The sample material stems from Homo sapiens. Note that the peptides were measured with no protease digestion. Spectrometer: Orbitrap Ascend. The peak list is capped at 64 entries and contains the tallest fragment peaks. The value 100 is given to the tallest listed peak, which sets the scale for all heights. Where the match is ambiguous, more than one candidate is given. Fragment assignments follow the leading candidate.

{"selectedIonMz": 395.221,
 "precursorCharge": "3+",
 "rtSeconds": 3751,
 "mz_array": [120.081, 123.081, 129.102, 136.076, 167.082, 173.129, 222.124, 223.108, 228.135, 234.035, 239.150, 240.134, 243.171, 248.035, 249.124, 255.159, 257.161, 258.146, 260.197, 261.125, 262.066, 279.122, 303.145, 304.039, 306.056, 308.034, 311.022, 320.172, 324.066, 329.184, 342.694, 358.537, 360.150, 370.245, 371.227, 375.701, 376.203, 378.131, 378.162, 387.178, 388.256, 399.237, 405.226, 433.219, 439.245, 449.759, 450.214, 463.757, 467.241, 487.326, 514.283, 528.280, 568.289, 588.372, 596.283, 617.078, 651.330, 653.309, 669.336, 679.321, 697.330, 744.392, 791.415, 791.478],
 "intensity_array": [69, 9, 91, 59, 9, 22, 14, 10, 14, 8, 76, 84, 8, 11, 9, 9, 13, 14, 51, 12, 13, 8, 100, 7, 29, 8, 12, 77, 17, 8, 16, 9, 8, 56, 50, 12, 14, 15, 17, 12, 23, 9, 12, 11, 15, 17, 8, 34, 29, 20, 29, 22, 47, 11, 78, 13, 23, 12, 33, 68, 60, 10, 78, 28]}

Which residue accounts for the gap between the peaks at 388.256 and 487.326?
The peaks are 99.070 apart, matching valine (V) with residue mass 99.068.

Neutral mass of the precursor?
The calculation (m/z − 1.00728) × 3 returns 1182.641 Da.

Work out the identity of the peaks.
[(260.20, "y(2)"), (388.26, "y(3)"), (487.33, "y(4)"), (588.37, "y(5)"), (320.17, "b(2)"), (467.24, "b(3)"), (596.28, "b(4)"), (697.33, "b(5)"), (243.17, "y(2)-NH3"), (370.25, "y(3)-H2O"), (371.23, "y(3)-NH3"), (303.15, "b(2)-NH3"), (450.21, "b(3)-NH3"), (679.32, "b(5)-H2O"), (439.25, "a(3)"), (568.29, "a(4)"), (669.34, "a(5)"), (228.14, "internal-VQ"), (257.16, "internal-QK"), (329.18, "internal-TVQ"), (433.22, "internal-RFE"), (120.08, "immonium F"), (136.08, "immonium Y")]

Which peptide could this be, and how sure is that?
YRFETVQKL (very strong)

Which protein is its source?
Copine-1 (CPNE1, Q99829), residues 66 to 74.